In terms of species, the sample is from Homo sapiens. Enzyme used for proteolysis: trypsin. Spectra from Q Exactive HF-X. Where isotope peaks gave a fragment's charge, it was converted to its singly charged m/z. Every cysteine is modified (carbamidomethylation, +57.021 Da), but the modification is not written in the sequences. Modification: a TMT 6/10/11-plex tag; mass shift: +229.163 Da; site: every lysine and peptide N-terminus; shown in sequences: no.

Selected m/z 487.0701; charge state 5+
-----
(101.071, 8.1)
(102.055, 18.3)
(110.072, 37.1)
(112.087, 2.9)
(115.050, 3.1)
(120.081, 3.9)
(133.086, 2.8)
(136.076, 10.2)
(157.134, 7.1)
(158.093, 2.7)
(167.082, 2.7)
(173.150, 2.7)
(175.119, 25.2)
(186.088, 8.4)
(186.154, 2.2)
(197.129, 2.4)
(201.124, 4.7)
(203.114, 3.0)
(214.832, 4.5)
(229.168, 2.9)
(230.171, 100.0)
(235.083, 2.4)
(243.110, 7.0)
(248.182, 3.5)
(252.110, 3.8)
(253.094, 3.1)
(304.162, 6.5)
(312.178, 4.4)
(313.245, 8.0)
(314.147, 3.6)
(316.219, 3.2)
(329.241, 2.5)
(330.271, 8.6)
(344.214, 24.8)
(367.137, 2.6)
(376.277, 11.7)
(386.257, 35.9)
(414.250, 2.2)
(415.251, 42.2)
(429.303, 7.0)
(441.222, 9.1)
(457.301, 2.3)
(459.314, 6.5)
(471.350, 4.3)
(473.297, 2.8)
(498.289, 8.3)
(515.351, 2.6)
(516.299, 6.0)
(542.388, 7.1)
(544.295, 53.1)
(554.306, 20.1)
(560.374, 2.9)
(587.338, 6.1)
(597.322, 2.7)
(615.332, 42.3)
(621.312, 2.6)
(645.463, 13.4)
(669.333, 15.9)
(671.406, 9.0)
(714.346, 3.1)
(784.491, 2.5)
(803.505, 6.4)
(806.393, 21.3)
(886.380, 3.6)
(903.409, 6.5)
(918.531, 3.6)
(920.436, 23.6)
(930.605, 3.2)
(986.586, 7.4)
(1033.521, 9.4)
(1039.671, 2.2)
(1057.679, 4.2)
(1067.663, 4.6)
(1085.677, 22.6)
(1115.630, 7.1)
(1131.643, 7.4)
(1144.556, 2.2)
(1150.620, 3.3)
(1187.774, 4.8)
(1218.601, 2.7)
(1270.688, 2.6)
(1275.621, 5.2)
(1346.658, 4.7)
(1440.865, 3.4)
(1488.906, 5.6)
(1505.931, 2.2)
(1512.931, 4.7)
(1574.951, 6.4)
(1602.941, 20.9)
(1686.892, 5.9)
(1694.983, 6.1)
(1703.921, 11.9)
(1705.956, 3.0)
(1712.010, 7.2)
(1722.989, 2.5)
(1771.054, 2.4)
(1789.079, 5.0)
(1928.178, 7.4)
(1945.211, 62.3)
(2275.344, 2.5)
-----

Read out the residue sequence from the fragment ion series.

From precursor m/z 487.0701 and charge 5+, the neutral mass comes to 2430.314 Da.

y ions, from the C-terminus, starting at water plus a proton (19.018):
y1 175.119: +156.101 = R
y2 304.162: +129.043 = E
y3 441.222: +137.060 = H
y4 554.306: +113.084 = L/I
y5 669.333: +115.027 = D
y6 806.393: +137.060 = H
y7 920.436: +114.043 = N
y8 1033.521: +113.085 = L/I
y10 1218.601: +185.080 = a gap that could be A + N, or G + Q
y11 1275.621: +57.020 = G
y12 1346.658: +71.037 = A
y13 1703.921: +357.263 = K(+229.16)
Last y -> MH+ (whole peptide): 727.40 = a stretch of undetermined residues

Reading from the N-terminal end, the b series starts at a proton (1.007):
b1 344.214: +343.207 = N with the terminal +229.16
b2 415.251: +71.037 = A
b3 544.295: +129.044 = E
b4 615.332: +71.037 = A
b6 1085.677: +470.345 = a gap that could be K(+229.16) + L/I

Between the cleavages of b 615.332 and y 1703.921, by the precursor mass: 113.08 = L/I

Together the steps give NAEALKAG<gap 185.080>LNHDLHER, with each open stretch written as its mass. Leu and Ile weigh the same, so both are written L.

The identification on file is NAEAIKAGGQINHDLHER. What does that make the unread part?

GQ accounts for the 185.080 gap (calc. 185.080).
Whole peptide: calculated 2430.313 Da, measured 2430.314.

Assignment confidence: firm, 99%
Interpreted peaks: 175.119 is y1; 304.162 is y2; 441.222 is y3; 554.306 is y4; 669.333 is y5; 806.393 is y6; 920.436 is y7; 1033.521 is y8; 1218.601 is y10; 1275.621 is y11; 1346.658 is y12; 1703.921 is y13; 344.214 is b1; 415.251 is b2; 544.295 is b3; 615.332 is b4; 1085.677 is b6; 158.093 is y1-NH3; 903.409 is y7-NH3; 1144.556 is y9-NH3; 1686.892 is y13-NH3; 597.322 is b4-H2O; 1067.663 is b6-H2O; 316.219 is a1; 516.299 is a3; 587.338 is a4; 1057.679 is a6; 115.050 is GG internal; 186.088 is GQ internal; 243.110 is GGQ internal; 252.110 is NH internal; 253.094 is HD internal; 314.147 is AGGQ internal; 367.137 is NHD internal; 429.303 is KA internal; 471.350 is IK internal; 542.388 is AIK internal; 101.071 is imm(Q); 102.055 is imm(E); 110.072 is imm(H); 112.087 is imm(R-NH3); 230.171 is tag ion